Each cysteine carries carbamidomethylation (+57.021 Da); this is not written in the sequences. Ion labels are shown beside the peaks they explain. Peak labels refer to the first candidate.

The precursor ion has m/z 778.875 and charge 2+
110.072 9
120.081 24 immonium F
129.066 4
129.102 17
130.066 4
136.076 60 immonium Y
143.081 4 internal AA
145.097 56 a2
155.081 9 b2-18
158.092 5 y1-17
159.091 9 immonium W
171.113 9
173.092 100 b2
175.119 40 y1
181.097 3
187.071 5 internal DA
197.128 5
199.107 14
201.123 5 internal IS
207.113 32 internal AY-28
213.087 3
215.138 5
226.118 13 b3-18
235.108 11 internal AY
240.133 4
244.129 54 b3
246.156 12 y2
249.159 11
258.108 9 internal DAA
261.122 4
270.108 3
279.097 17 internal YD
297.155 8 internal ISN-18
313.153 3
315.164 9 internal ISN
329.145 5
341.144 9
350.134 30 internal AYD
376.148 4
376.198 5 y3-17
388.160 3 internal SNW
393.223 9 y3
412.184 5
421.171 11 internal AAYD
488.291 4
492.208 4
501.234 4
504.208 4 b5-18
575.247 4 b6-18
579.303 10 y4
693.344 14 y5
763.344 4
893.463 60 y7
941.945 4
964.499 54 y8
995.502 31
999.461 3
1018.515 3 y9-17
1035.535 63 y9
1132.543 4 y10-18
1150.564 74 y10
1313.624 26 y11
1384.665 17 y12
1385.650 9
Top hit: TAAYDAAISNWFAR
Certainty: 99%
Modifications: none; Molecular formula: C71H101N19O21; Monoisotopic mass: 1555.7419 Da; Explained intensity: 82%; Bonds covered: 11 of 13; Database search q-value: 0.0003; Source protein: Bifunctional purine biosynthesis protein PurH (purH, A0A1I7NTW7); Location: 183-196; Measured neutral mass: 1555.735 Da; Order not shown by the fragments: T1-A2, I8-S9

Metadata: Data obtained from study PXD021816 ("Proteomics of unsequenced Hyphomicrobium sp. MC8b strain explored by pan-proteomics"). Species sampled: Hyphomicrobium sp. MC8b. Experimental condition: strain: MC8b; material: cells; medium: mineral minimal medium; time: exponential phase; genome: PRJEB40967. The digesting enzyme was trypsin. Acquisition was done on Q Exactive HF.